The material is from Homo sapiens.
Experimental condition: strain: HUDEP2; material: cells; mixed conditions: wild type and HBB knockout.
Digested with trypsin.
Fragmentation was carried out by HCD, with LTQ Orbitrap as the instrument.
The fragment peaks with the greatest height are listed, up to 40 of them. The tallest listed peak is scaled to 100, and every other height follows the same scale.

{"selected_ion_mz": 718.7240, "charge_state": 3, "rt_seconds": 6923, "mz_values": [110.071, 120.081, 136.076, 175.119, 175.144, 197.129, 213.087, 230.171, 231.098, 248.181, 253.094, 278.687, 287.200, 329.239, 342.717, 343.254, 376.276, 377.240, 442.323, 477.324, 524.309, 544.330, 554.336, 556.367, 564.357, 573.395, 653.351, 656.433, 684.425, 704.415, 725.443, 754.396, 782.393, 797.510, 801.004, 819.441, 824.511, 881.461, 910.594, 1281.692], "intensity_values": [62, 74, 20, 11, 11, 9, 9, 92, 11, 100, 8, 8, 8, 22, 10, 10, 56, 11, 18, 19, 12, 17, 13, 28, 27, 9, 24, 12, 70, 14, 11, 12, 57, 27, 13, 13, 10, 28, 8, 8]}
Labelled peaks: y1 +K(tmt) (376.276); y2 +T (477.324); y3 +S (564.357); b1 +(tmt)-V (329.239); b2 +I (442.323); b3 +N (556.367); b4 +Q (684.425); b5 +I (797.510); b6 +L (910.594); a4 (656.433); cleaved tag (230.171)
Likeliest peptide: (tmt)-VINQILTEM(ox)DGMSTK(tmt) - 0.50; else (tmt)-VINQILTEMDGM(ox)STK(tmt) - 0.45
The fragments leave the site open.
From protein: Transitional endoplasmic reticulum ATPase (VCP, P55072) | Protein's organism: Homo sapiens | Measured neutral mass: 2153.150 Da